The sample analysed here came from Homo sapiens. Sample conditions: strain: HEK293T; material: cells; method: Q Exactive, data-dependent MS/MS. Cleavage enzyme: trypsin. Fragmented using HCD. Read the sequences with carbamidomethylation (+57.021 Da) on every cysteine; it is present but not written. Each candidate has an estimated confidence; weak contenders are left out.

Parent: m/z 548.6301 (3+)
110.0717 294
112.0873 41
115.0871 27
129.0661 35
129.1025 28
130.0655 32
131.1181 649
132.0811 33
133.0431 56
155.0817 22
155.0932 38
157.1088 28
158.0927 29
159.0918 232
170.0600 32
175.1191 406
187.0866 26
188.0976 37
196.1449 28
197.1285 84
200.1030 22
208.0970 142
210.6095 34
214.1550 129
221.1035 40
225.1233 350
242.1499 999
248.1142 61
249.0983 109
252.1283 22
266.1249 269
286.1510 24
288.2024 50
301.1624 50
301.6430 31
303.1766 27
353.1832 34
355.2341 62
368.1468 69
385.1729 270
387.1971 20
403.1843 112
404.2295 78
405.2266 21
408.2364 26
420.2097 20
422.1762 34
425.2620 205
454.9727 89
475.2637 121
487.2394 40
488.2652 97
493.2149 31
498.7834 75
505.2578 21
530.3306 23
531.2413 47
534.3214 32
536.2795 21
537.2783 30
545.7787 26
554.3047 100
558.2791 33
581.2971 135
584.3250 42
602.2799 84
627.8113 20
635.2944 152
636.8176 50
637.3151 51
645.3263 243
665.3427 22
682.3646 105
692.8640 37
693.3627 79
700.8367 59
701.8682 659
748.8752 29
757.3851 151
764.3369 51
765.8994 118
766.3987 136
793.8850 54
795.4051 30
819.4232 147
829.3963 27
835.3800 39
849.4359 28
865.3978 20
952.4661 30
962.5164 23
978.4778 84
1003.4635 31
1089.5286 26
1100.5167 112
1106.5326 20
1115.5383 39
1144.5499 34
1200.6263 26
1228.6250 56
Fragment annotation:
242.1499: b(2)
701.8682: y(11) 2+
175.1191: y(1)
225.1233: b(2)-NH3
110.0717: immonium H
645.3263: y(10) 2+
425.2620: y(3)
757.3851: y(12)-NH3 2+
819.4232: y(6)
766.3987: y(12) 2+ isotope
581.2971: y(9) 2+
214.1550: a(2)
765.8994: y(12) 2+
682.3646: y(5)
554.3047: y(4)
488.2652: y(7) 2+
404.2295: b(7)-H2O 2+
355.2341: b(3)
637.3151: y(10)-NH3 2+ isotope
288.2024: y(2)
636.8176: y(10)-NH3 2+
112.0873: immonium R-NH3
692.8640: y(11)-H2O 2+
537.2783: y(4)-NH3
158.0927: y(1)-NH3
157.1088: y(1)-H2O
408.2364: y(3)-NH3
545.7787: y(8) 2+
962.5164: b(8)
665.3427: y(5)-NH3
200.1030: internal QA
Leading candidate: LQLQADRHQEHIR
Match confidence: 0.99
Could also be: none
Mods: none | Calculated monoisotopic mass: 1642.8652 Da | Mass error: +2.0 ppm | Explained intensity: 52% | Backbone bonds with an ion: 12 of 12 | From protein: DNA repair protein RAD50 (RAD50, Q92878) | Position in protein: 353-365 | Organism: Homo sapiens | Observed mass: 1642.868 Da
Probably co-isolated: HQHQAWGSRPPAAECATQR (4+), giving b(2) 266.1249, y(2) 303.1766, b(3) 403.1843, y(4) 475.2637, b(4) 531.2413, b(5) 602.2799, y(5) 635.2944, y(6) 764.3369, y(9) 1003.4635, y(10) 1100.5167